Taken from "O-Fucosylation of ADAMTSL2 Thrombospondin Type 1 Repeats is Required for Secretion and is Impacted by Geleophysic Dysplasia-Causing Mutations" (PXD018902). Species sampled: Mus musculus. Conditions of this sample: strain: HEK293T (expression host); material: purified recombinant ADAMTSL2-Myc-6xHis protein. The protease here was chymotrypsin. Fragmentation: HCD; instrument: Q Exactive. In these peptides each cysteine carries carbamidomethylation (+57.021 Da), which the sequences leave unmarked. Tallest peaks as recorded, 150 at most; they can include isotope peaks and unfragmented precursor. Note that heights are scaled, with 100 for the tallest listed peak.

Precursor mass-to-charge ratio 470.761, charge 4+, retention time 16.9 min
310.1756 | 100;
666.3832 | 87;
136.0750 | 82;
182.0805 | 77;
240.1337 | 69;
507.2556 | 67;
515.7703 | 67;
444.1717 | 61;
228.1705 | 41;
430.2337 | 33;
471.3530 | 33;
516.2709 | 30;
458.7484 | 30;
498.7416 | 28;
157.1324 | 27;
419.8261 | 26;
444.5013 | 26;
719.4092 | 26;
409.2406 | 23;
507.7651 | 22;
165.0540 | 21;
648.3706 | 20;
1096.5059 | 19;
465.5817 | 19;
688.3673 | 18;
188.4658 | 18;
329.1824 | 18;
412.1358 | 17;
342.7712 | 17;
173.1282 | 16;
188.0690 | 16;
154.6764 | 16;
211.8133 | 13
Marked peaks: 182.0805 -> y1 +Y | 310.1756 -> y2 +K | 409.2406 -> y3 +V | 666.3832 -> y6 +GTV | 228.1705 -> b2 +KV | 430.2337 -> b4 +DS | 458.7484 -> b8 2+ | 515.7703 -> b9 2+ +N | 648.3706 -> y6-H2O | 719.4092 -> y7-H2O | 507.2556 -> b9-NH3 2+ | 329.1824 -> internal AGTV | 136.0750 -> Imm-Y | 516.2709 -> b9 2+ isotope
Candidate: KVDSPKNFNIAGTVVKY, very strong, 99%
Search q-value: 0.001; From protein: ADAMTS-like protein 2 (Adamtsl2, Q7TSK7); Protein positions: 270-286; Neutral mass: 1879.015 Da; Residues whose order the peaks leave open: K1-V2, D3-S4, P5-F8, I10-A11, G12-V14